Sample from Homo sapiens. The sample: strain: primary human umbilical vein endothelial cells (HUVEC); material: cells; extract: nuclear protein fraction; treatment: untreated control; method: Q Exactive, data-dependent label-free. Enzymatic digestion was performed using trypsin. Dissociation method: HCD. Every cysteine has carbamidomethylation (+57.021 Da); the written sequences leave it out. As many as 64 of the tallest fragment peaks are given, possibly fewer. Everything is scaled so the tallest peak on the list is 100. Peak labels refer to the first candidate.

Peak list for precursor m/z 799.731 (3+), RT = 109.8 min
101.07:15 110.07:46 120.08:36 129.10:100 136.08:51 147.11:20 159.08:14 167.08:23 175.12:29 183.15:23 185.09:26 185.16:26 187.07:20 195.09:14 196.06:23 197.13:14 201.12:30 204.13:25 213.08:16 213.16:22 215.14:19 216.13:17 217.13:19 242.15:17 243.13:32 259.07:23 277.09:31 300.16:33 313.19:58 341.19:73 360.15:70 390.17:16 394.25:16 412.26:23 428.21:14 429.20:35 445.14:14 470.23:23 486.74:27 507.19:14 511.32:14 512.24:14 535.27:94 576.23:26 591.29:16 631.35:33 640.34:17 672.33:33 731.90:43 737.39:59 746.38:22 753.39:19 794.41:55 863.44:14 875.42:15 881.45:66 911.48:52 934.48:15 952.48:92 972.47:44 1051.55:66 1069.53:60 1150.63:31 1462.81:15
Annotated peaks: y1+ +K 147.11, y2+ +G 204.13, y3+ +H 341.19, y4+ +E 470.23, y6+ +GL 640.34, y7+ +P 737.39, y8+ +G 794.41, y9+ +S 881.45, y10+ +A 952.48, y11+ +V 1051.55, y12+ +V 1150.63, y15+ +PSK 1462.81, y15++ 731.90, y18++ +PFD 911.48, b2+ +AD 187.07, b3+ +I 300.16, b4+ +E 429.20, b5+ +M[Oxidation] 576.23, y1-H2O+ 129.10, y9-H2O+ 863.44, y10-H2O+ 934.48, y13-NH3++ 631.35, b5-CH4SO+ 512.24, a2+ 159.08, PS-H2O internal 167.08, PS internal 185.09, IE-CO internal 215.14, SK internal 216.13, IE internal 243.13, EM[Oxidation]-H2O internal 259.07, EM[Oxidation] internal 277.09, PSK internal 313.19, PFD internal 360.15, IEM[Oxidation] internal 390.17, PSKV internal 412.26, DPSK internal 428.21, M[Oxidation]PFD internal 507.19, PSKVV internal 511.32, PGLEHG internal 591.29, PFDPSK internal 672.33, imm. H 110.07, imm. F 120.08
Leading candidate: ADIEM[Oxidation]PFDPSKVVASGPGLEHGK (0.99)
Mods: oxidation on M5
Monoisotopic mass: 2396.1682 Da
Cleavages seen: 16 of 22
Protein match: Filamin-B (FLNB, O75369)
Protein's organism: Homo sapiens
Neutral mass: 2396.171 Da